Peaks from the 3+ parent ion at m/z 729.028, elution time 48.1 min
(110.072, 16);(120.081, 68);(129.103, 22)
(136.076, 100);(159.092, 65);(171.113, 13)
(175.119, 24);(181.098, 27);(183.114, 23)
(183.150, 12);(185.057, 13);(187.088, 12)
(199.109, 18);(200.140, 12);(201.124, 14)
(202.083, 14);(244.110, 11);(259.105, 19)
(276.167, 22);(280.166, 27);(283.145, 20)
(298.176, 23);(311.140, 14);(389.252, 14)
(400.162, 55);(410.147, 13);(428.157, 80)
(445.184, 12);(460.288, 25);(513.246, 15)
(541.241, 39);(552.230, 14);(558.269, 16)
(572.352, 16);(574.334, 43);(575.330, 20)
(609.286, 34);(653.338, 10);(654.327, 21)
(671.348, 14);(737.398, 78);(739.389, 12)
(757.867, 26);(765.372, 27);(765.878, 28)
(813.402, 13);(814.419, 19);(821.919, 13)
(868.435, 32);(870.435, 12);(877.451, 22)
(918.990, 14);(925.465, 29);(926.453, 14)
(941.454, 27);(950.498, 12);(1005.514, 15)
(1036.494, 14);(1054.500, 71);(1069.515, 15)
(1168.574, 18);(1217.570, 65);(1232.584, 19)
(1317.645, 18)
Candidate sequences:
* SNGWILPTVYQ[Deamidated]GMYNAITR: 99%
Mods: deamidation on Q11
Calculated monoisotopic mass: 2184.0674 Da
Bonds covered: 15 of 18
From protein: Aldo-keto reductase family 7 member A3 (AKR7A3, O95154)
Taxon: Homo sapiens
Measured neutral mass: 2184.062 Da
Peak identities:
136.076 → imm Y
159.092 → imm W
171.113 → internal PT-CO
175.119 → y1+
181.098 → internal PT-H2O
183.114 → internal TV-H2O
185.057 → b2-NH3+
199.109 → internal PT
201.124 → internal TV
202.083 → b2+
244.110 → internal GW
259.105 → b3+
276.167 → y2+
280.166 → internal PTV-H2O
298.176 → internal PTV
389.252 → y3+
428.157 → b4-NH3+
445.184 → b4+
460.288 → y4+
541.241 → b5-NH3+
558.269 → b5+
574.334 → y5+
609.286 → y10++
653.338 → b6-H2O+
654.327 → b6-NH3+
671.348 → b6+
737.398 → y6+
757.867 → y13++
814.419 → y14++
868.435 → y7+
925.465 → y8+
1036.494 → y9-H2O+
1054.500 → y9+
1217.570 → y10+
1317.645 → b12+

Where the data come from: Taxonomy: Homo sapiens. Protein cleavage by trypsin. Ions fragmented via HCD.